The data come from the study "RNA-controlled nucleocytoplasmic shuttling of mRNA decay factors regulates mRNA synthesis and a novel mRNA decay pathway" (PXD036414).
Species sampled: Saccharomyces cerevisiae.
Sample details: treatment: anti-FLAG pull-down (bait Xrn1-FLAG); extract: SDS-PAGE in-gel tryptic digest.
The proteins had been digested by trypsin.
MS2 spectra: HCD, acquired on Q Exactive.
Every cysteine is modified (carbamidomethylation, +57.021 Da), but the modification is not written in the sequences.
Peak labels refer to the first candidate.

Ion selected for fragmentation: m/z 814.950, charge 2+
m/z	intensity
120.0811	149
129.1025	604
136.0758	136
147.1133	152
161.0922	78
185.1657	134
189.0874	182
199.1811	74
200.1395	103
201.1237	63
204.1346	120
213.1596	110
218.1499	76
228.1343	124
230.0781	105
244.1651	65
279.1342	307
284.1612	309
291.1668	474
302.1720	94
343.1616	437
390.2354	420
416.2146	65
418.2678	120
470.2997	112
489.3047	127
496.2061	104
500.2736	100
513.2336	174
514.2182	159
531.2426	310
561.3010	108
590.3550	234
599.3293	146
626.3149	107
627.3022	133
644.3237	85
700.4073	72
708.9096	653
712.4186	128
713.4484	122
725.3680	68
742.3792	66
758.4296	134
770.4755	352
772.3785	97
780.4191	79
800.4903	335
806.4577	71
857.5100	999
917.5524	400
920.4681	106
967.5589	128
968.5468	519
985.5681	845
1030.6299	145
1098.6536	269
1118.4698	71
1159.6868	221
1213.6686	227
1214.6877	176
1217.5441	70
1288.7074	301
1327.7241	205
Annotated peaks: 857.51 y9, 985.57 y10, 129.10 y1-H2O, 968.55 y10-NH3, 291.17 y3, 343.16 int(LND), 390.24 y4, 800.49 y8, 531.24 b5, 284.16 b3-H2O, 1098.65 y11, 590.36 y6, 1327.72 y13, 189.09 b2, 513.23 b5-H2O, 514.22 b5-NH3, 147.11 y1, 627.30 b6-NH3, 967.56 y10-H2O, 489.30 y5, 228.13 int(LN), 204.13 y2, 626.31 b6-H2O, 230.08 int(ND), 200.14 int(LN-CO), 772.38 b7, 302.17 b3, 644.32 b6, 161.09 a2, 416.21 b4, 201.12 int(TV)
Sequence: STLNDIQGPITVVSGK
Certainty: 99%
Could also be: nothing close
PTMs: none | Theoretical neutral mass: 1627.8781 Da | Intensity explained: 61% | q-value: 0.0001 | From protein: Ribosome biogenesis protein BMS1 (BMS1, Q08965) | Protein positions: 96-111 | Protein's organism: Saccharomyces cerevisiae | Precursor neutral mass: 1627.885 Da | Order not shown by the fragments: S1-T2, P9-I10